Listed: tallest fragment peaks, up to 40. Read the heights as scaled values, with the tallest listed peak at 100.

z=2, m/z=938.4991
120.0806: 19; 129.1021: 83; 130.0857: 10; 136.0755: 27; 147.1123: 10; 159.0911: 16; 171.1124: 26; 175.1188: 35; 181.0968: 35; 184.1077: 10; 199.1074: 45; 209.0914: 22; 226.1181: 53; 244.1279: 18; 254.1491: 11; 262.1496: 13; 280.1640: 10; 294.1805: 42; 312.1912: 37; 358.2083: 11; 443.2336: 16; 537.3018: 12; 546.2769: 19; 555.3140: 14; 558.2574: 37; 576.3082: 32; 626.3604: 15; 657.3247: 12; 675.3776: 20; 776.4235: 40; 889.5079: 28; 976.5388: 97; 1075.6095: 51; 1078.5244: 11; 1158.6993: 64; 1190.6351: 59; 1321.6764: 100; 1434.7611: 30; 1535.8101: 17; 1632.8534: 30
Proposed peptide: DKPTIMDVSLTVSQVSR
Estimated probability: 99%
Other candidates: n/a
Mods: none
Formula: C79H138N22O28S
Calculated mass: 1874.9772 Da
Matched intensity: 73%
Backbone bonds with an ion: 13 of 16
Neutral mass: 1874.984 Da
Fragment ions: 171.1124 PT-CO internal, 175.1188 y1, 181.0968 PT-H2O internal, 199.1074 PT internal, 226.1181 b2-H2O, 244.1279 b2, 262.1496 y2, 294.1805 PTI-H2O internal, 312.1912 PTI internal, 443.2336 PTIM internal, 537.3018 b5-H2O, 555.3140 b5, 558.2574 PTIMD internal, 576.3082 y5, 657.3247 PTIMDV internal, 675.3776 y6, 776.4235 y7, 889.5079 y8, 976.5388 y9, 1075.6095 y10, 1190.6351 y11, 1321.6764 y12, 1434.7611 y13, 1535.8101 y14, 1632.8534 y15

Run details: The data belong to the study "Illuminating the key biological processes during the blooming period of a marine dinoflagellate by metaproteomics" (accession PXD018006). The sample is from Prorocentrum donghaiense. Conditions of this sample: material: cells (field phytoplankton); setting: coastal sea, dinoflagellate bloom area; extract: tryptic peptides, high-pH reversed-phase fraction. The digest was prepared with trypsin. Which instrument and fragmentation? Q Exactive HF and HCD.